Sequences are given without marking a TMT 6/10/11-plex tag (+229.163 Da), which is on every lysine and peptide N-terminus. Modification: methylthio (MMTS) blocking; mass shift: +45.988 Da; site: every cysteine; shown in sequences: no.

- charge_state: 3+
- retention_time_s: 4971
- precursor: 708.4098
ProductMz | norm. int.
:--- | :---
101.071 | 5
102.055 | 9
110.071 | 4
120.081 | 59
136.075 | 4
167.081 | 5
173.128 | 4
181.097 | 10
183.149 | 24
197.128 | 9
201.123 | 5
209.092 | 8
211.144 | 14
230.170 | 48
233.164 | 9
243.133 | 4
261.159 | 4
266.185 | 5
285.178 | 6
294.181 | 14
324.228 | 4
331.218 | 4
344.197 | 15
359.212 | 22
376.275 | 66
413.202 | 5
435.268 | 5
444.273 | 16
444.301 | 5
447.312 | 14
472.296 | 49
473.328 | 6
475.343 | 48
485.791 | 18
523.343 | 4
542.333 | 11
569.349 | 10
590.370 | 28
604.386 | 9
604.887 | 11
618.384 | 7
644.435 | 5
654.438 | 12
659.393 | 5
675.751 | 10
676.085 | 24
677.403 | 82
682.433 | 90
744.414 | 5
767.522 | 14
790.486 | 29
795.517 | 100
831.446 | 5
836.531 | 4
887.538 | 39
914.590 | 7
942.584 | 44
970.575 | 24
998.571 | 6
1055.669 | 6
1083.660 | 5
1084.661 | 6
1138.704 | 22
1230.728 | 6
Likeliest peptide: ELPLIFIT[Phospho]PLSDVK
Estimated confidence: 99%
Other contenders: none found
Modifications: phosphorylation on T8; Chemical formula: C92[13C]8H166N17[15N]2O28P; Theoretical neutral mass: 2122.2096 Da; Precursor mass error: -1.0 ppm; Share of listed intensity explained: 84%; Bonds covered: 13 of 13; Organism: Mus musculus
Peak annotations: imm. E = 102.055, imm. F = 120.081, internal LS-28 = 173.128, internal LP-28 = 183.149, internal LS = 201.123, internal LP = 211.144, tag ion = 230.170, internal IF-28 = 233.164, internal IF = 261.159, internal LPL = 324.228, a1 = 331.218, b1 = 359.212, y1 = 376.275, internal PLSD = 413.202, y6-18^2 = 435.268, y6^2 = 444.273, a2 = 444.301, b2 = 472.296, y2 = 475.343, y7-98^2 = 485.791, y8-98^2 = 542.333, b3 = 569.349, y3 = 590.370, a4 = 654.438, y4-18 = 659.393, parent-98^3 = 675.751, y4 = 677.403, b4 = 682.433, a5 = 767.522, y5 = 790.486, b5 = 795.517, y6 = 887.538, a6 = 914.590, b6 = 942.584, y7-98 = 970.575, b7 = 1055.669, y8-98 = 1083.660, y8-98+i = 1084.661, b8-98 = 1138.704, y9-98 = 1230.728

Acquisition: The sample analysed here came from Mus musculus. Experimental condition: strain: C57BL/6J; material: quadriceps muscle; extract: TiO2 phosphopeptide enrichment (acetyl-lysine flow-through); sex: female; mixed groups: young, aged, aged + Corylin, pooled reference. The enzyme used for digestion was trypsin. Which instrument? Orbitrap Fusion Lumos.